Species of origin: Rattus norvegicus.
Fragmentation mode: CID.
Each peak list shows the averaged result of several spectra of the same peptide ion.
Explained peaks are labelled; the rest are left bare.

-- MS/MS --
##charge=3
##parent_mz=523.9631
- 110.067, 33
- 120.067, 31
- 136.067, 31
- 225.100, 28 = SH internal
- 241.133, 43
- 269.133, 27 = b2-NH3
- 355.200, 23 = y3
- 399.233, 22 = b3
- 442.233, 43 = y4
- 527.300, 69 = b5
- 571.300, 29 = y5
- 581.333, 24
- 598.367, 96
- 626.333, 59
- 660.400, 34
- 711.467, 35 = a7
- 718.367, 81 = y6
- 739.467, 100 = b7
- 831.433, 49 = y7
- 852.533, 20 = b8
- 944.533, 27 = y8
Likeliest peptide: RELAGVLIFESHAK 0.99
Monoisotopic mass: 1568.8675 Da; Bond coverage: 8 of 13; Order not shown by the fragments: R1-L3, A4-G5, H12-K14